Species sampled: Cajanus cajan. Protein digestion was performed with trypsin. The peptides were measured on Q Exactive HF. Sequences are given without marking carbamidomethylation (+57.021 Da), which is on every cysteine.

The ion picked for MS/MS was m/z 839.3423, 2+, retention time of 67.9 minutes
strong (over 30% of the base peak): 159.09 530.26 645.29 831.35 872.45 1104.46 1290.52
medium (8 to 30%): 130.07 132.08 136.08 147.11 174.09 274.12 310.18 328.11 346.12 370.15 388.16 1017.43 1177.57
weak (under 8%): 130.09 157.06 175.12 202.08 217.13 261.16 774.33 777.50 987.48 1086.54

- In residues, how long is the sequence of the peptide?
  The peptide has 14 residues.

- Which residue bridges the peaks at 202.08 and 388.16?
  The gap equals 186.08 and corresponds to tryptophan (W), which has a residue mass of 186.08.

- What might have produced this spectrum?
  {"NSWGESWGEN[+0.9840]GYYK": "99%"}

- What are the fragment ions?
  130.09 (y1-NH3+); 136.08 (Y immonium); 147.11 (y1+); 159.09 (W immonium); 174.09 (a2+); 202.08 (b2+); 274.12 (SW internal); 310.18 (y2+); 370.15 (b3-H2O+); 388.16 (b3+); 530.26 (y4+); 645.29 (y5+); 774.33 (y6+); 831.35 (y7+); 1017.43 (y8+); 1104.46 (y9+); 1290.52 (y11+)

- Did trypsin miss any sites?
  There are none.

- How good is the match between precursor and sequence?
  Theoretical m/z = 839.3444, thus error = -2.5 ppm.

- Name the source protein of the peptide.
  Cysteine proteinase RD19a (KK1_033661, A0A151RQM7), residues 328 to 341.